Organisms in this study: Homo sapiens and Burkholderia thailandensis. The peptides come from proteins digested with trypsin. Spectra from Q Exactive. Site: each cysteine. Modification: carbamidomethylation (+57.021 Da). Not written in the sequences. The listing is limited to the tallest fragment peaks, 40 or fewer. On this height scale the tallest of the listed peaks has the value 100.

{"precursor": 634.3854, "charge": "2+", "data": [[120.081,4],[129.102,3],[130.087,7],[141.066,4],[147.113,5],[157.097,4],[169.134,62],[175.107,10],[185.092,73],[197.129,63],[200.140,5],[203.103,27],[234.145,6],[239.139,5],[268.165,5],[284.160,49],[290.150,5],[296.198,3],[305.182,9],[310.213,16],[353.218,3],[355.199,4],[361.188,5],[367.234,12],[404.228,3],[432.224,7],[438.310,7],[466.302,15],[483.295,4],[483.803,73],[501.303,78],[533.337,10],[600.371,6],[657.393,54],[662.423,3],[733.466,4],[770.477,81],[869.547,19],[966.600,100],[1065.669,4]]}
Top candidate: TTVPVLGVPVASK
Confidence: very high
Other possibilities: none close
Modified residues: none | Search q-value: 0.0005 | Protein match: N5-carboxyaminoimidazole ribonucleotide mutase (purE, A0AAW9D4I3)
Fragment annotation: y1 147.11, y2 234.15, y3 305.18, y5 501.30, y6 600.37, y7 657.39, y8 770.48, y9 869.55, y10 966.60, y10^2+ 483.80, y11 1065.67, y11^2+ 533.34, b2 203.10, y1-H2O 129.10, y1-NH3 130.09, y5-H2O 483.30, b2-H2O 185.09, b3-H2O 284.16, a2 175.11, int GV 157.10, int VP-CO 169.13, int VP 197.13, int PVA 268.17, int VPV 296.20, int PVL 310.21, int GVPV 353.22, int PVAS 355.20, int PVLG 367.23, int PVLGV 466.30